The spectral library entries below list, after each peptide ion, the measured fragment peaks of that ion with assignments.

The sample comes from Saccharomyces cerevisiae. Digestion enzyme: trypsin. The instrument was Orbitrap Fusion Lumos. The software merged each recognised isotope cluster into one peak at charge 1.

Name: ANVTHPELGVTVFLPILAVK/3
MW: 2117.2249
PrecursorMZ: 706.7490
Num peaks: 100
183.113 2 int. VT-H2O
183.149 5 int. LP-CO
185.129 1 int. LA
185.165 4
186.087 6 b2
201.123 6 int. VT
211.144 6 int. LP
213.160 1
219.149 4 int. VF-CO
227.103 1 int. PE
233.165 6 int. FL-CO
239.114 1 int. TH
240.134 5 int. GVT-H2O
246.181 3 y2
247.144 4 int. VF
258.145 1 int. GVT
261.160 3 int. FL
282.182 1
285.156 2 b3
315.166 2 int. NVT
317.219 7 y3
324.229 10 int. LPI
348.193 3 int. TVF
353.219 1
367.271 1
377.266 1 y7(2+)
381.251 1
386.204 1 b4
395.266 16 int. PILA
397.209 1 int. PELG
430.303 10 y4
460.234 2 b9(2+)
466.340 2
471.297 2 int. FLPI
477.254 1
494.334 8 int. PILAV
495.268 4 a5
505.252 6 b5-H2O
508.350 2
523.263 13 b5
537.292 1
542.334 2
543.387 2 y5
579.314 3
584.382 3
597.324 1 int. PELGVT
607.419 3
609.828 2 b12(2+)
627.425 1
635.318 1
640.440 100 y6
655.418 6
716.373 1
734.385 3
735.514 1
749.359 6 b7
753.525 30 y7
754.483 3
782.895 2
817.422 5
834.441 3
842.458 1
848.427 1
860.938 1
862.444 14 b8
891.469 1 a9
900.593 92 y8
902.440 4 b9-NH3
916.490 6
918.451 1
919.465 42 b9
934.501 1
941.486 1
947.492 1
990.538 13 a10
999.662 20 y9
1001.507 2 b10-NH3
1002.500 4
1018.533 43 b10
1020.518 2
1030.533 1
1054.569 1
1075.562 5
1084.547 3
1100.709 18 y10
1101.570 89 b11-H2O
1119.582 43 b11
1172.643 8
1174.623 1
1183.613 2
1190.658 3 a12
1200.639 23 b12-H2O
1218.651 19 b12
1254.648 4
1347.696 1 b13-H2O
1365.718 14 b13
1417.714 3
1478.808 4 b14
1564.783 3
1906.937 4
P(correct): 0.99